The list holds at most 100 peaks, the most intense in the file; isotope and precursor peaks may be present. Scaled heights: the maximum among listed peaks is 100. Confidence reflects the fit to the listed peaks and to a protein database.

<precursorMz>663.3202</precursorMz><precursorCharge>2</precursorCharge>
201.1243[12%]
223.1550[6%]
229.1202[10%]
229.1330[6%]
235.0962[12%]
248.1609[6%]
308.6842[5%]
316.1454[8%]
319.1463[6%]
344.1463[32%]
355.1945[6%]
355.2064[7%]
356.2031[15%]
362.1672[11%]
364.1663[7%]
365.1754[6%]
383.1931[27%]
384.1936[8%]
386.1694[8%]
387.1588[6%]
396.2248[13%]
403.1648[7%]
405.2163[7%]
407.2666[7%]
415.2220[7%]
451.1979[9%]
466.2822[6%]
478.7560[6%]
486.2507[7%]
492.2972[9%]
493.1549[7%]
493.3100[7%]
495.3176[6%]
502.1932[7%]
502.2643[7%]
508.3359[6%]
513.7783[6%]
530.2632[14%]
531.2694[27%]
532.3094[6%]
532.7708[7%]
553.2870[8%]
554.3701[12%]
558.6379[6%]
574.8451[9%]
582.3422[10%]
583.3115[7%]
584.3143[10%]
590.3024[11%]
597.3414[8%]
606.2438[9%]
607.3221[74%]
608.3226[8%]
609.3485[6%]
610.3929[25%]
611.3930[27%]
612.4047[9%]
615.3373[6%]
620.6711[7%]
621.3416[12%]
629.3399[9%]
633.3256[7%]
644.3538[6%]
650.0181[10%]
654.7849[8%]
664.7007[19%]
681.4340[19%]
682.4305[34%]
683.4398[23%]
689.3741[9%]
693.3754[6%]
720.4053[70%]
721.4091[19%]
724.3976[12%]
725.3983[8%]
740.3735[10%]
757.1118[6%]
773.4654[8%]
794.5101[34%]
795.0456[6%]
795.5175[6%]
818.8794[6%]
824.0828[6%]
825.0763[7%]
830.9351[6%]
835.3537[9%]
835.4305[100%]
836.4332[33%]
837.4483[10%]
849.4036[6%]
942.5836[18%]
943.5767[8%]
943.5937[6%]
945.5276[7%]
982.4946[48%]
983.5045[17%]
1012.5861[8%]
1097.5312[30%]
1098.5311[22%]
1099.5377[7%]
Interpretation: DLDFDIDFVAR, 99%
Modifications: none
Mass error: -3.1 ppm
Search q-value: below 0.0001
Observed mass: 1324.626 Da
Residues whose order the peaks leave open: D1-L2, F8-R11
Ions assigned:
* 201.1243 = a2
* 229.1202 = b2
* 229.1330 = y2-NH3
* 316.1454 = a3
* 344.1463 = b3
* 492.2972 = y4
* 590.3024 = y5-NH3
* 606.2438 = b5
* 607.3221 = y5
* 608.3226 = y5 13C
* 720.4053 = y6
* 721.4091 = y6 13C
* 835.4305 = y7
* 836.4332 = y7 13C
* 982.4946 = y8
* 983.5045 = y8 13C
* 1097.5312 = y9
* 1098.5311 = y9 13C
* 1099.5377 = y9 13C2

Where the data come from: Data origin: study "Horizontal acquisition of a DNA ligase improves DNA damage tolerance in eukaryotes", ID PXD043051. The sample comes from Adineta vaga. Proteolysis was carried out with trypsin. Instrument used: timsTOF Pro.